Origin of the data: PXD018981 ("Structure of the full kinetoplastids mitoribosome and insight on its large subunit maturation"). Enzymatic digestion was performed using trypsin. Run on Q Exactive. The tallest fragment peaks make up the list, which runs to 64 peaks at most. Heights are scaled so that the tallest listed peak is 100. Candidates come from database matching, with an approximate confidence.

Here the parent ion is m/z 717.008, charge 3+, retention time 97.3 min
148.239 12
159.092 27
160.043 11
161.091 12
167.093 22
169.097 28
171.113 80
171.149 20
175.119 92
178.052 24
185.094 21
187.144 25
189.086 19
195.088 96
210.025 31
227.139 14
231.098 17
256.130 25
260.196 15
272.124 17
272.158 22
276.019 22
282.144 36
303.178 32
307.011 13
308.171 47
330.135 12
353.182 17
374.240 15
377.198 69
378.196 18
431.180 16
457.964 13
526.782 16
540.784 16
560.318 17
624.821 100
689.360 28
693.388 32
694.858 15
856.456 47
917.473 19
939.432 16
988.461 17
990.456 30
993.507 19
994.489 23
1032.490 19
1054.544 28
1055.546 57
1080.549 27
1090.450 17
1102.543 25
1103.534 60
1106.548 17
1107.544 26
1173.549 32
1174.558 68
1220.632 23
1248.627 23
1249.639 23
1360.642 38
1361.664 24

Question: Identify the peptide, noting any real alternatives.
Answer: VATSTEEAWAAN(deam)EVEKEQR
Conf.: near certain
Other contenders: none

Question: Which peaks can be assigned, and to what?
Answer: 159.092 W immonium, 171.113 b2, 175.119 y1, 272.158 b3, 303.178 y2, 431.180 int(TEEA), 560.318 y4, 689.360 y5, 917.473 y7, 939.432 y16²⁺, 1032.490 y8, 1103.534 y9, 1174.558 y10, 1360.642 y11

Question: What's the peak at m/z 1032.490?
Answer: Ion: y8. m/z: 1032.490. Corresponds to the last 8 residues (NEVEKEQR), charge 1+.

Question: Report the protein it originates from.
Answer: Uncharacterized protein (LtaPh_2209500, A0A640KGX4, Leishmania tarentolae), residues 339 to 357.

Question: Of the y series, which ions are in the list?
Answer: y1, y2, y4, y5, y7, y8, y9, y10, y11 and y16.

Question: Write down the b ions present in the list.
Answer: b2 and b3.